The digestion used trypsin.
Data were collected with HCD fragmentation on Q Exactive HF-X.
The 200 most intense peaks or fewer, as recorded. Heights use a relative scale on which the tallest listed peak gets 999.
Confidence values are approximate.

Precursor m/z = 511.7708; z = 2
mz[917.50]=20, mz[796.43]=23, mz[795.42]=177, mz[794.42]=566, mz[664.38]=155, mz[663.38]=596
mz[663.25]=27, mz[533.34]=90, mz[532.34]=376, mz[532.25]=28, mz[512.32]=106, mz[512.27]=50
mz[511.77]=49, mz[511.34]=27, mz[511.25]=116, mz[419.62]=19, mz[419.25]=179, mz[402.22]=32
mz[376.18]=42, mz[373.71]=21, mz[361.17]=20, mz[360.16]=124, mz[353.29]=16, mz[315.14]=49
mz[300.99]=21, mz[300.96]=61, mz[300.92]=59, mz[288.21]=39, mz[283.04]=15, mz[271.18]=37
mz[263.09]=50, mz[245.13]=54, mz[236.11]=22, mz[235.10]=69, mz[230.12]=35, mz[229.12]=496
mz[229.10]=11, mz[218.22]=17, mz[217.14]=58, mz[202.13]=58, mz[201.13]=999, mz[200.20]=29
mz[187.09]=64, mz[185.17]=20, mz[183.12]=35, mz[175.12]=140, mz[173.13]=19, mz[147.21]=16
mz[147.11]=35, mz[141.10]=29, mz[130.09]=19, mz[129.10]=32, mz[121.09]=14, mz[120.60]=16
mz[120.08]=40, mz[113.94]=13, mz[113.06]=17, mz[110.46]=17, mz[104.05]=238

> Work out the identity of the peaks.
175.12 y1 +R | 288.21 y2 +L | 419.25 y3 +M | 532.34 y4 +I | 663.38 y5 +M | 794.42 y6 +M | 229.12 b2 +DL | 360.16 b3 +M | 271.18 y2-NH3 | 402.22 y3-NH3 | 201.13 a2 | 511.77 prec^2+ | 217.14 int. LM-CO | 235.10 int. MM-CO | 245.13 int. LM | 263.09 int. MM | 376.18 int. LMM | 104.05 M immonium | 202.13 a2 isotope | 230.12 b2 isotope | 361.17 b3 isotope | 512.27 prec^2+ isotope | 533.34 y4 isotope | 664.38 y5 isotope | 795.42 y6 isotope | 796.43 y6 2nd isotope

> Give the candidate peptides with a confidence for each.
{"DLMMIMLR": 0.99}